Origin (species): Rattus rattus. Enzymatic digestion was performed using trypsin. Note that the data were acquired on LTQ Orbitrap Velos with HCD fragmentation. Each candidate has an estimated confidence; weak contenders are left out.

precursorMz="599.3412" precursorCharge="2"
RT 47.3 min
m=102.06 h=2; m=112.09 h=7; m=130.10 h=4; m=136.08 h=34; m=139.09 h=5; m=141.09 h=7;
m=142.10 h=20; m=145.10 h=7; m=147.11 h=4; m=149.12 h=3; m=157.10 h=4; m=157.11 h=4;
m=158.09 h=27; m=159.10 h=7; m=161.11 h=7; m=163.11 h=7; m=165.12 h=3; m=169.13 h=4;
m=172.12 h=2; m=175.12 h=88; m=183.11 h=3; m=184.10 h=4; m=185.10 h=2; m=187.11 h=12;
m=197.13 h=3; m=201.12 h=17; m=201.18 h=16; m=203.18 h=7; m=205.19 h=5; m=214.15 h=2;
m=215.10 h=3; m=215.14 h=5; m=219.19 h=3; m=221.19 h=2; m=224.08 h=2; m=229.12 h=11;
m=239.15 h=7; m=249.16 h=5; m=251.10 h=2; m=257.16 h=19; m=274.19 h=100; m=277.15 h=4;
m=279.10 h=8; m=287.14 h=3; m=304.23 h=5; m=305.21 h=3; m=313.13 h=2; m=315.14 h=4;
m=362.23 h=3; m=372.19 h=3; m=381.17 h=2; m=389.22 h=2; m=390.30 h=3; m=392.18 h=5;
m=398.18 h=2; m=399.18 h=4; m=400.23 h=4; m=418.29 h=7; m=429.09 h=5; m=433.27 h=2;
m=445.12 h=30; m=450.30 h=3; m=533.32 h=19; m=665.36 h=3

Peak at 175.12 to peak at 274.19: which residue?
The separation is 99.07, consistent with valine (V) at residue mass 99.07.

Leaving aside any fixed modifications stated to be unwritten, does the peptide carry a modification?
Yes, the peptide is modified: an iTRAQ 8-plex tag on the N-terminus.

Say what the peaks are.
y2 (274.19); y1 (175.12); immonium Y (136.08); y1-17 (158.09); b2 (533.32); y2-17 (257.16); int(DL-28) (201.12); int(DV-28) (187.11); int(DL) (229.12); int(YD) (279.10); immonium R-17 (112.09); b1 (418.29); int(DLY) (392.18); int(LY-28) (249.16); y1-18 (157.11); int(LY) (277.15); intact tag (305.21); int(DV) (215.10); y5 (665.36); y3-17 (372.19); a1 (390.30); int(YD-28) (251.10); y3 (389.22)

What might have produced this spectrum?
{"[iTRAQ8plex]-IDLYDVR": "99%"}